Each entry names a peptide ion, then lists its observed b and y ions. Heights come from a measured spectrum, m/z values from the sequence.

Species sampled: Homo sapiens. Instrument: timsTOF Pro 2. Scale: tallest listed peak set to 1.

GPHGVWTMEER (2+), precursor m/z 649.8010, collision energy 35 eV
851.372 = 1.00 [y6] / 448.230 = 0.89 [b5] / 564.245 = 0.71 [y4] / 1124.483 = 0.43 [b10] / 1144.520 = 0.39 [y9] / 292.140 = 0.36 [b3] / 1007.461 = 0.35 [y8] / 950.440 = 0.10 [y7]

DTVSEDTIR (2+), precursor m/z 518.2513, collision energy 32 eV
720.352 = 1.00 [y6] / 389.251 = 0.93 [y3] / 819.421 = 0.85 [y7] / 288.203 = 0.70 [y2] / 504.278 = 0.67 [y4] / 920.468 = 0.64 [y8] / 633.320 = 0.35 [y5]

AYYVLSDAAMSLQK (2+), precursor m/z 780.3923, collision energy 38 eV
606.328 = 1.00 [y5] / 235.108 = 0.78 [b2] / 748.402 = 0.74 [y7] / 1063.545 = 0.71 [y10] / 950.461 = 0.67 [y9] / 497.239 = 0.65 [b4] / 1162.614 = 0.62 [y11] / 475.287 = 0.50 [y4]
398.171 = 0.45 [b3] / 677.365 = 0.41 [y6] / 863.429 = 0.17 [y8]

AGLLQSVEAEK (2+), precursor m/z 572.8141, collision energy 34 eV
662.336 = 1.00 [y6] / 242.150 = 0.82 [b3] / 570.325 = 0.70 [b6] / 476.235 = 0.68 [y4] / 669.393 = 0.64 [b7] / 798.436 = 0.63 [b8] / 869.473 = 0.58 [b9] / 903.478 = 0.57 [y8]
575.304 = 0.36 [y5] / 790.394 = 0.34 [y7] / 355.234 = 0.30 [b4] / 347.193 = 0.25 [y3]

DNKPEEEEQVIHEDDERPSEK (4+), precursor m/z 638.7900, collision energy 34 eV
677.815 = 1.00 [y11 2+] / 373.196 = 0.84 [y6 2+] / 552.744 = 0.53 [y9 2+] / 1097.990 = 0.52 [y18 2+] / 421.680 = 0.48 [b7 2+] / 616.341 = 0.44 [y5] / 727.350 = 0.43 [y12 2+] / 904.384 = 0.42 [b15 2+]
621.273 = 0.41 [y10 2+] / 968.906 = 0.40 [b16 2+] / 486.201 = 0.39 [b8 2+] / 460.240 = 0.37 [y4] / 724.836 = 0.35 [b12 2+] / 791.379 = 0.34 [y13 2+] / 860.411 = 0.33 [y7] / 745.384 = 0.32 [y6]
855.900 = 0.32 [y14 2+] / 920.421 = 0.31 [y15 2+] / 584.267 = 0.30 [b5] / 1198.522 = 0.30 [b10] / 975.438 = 0.29 [y8] / 846.871 = 0.28 [b14 2+] / 1241.539 = 0.28 [y10] / 1099.454 = 0.26 [b9]
971.395 = 0.25 [b8] / 1104.480 = 0.25 [y9] / 713.310 = 0.24 [b6] / 1049.464 = 0.22 [y17 2+] / 842.353 = 0.20 [b7] / 1095.483 = 0.17 [b18 2+] / 1354.623 = 0.06 [y11]